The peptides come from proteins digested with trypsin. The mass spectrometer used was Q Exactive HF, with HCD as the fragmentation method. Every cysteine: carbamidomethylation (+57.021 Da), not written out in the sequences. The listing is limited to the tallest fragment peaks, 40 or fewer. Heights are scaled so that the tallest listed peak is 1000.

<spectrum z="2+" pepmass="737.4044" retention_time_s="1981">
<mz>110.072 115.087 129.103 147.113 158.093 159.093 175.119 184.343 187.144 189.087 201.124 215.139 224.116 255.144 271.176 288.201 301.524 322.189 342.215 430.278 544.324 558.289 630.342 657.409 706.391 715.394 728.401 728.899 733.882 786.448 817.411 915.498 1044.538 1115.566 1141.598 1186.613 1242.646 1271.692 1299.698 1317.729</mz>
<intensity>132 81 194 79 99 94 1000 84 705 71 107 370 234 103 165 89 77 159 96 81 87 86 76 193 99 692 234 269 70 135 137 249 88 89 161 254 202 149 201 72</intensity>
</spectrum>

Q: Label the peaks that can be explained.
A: [(158.093, "y1-NH3"), (175.119, "y1"), (187.144, "a2"), (189.087, "int TS"), (215.139, "b2"), (271.176, "y2-NH3"), (288.201, "y2"), (342.215, "y3-NH3"), (430.278, "y4"), (544.324, "y5"), (558.289, "b10++"), (630.342, "y11++"), (657.409, "y6"), (728.401, "precursor-H2O++"), (728.899, "precursor-NH3++"), (786.448, "y7"), (817.411, "b7"), (915.498, "y8"), (1044.538, "b9"), (1115.566, "b10"), (1141.598, "y10-NH3"), (1186.613, "b11"), (1242.646, "y11-NH3"), (1299.698, "b12")]

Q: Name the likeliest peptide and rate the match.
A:
* TLTSREEINAALR	99%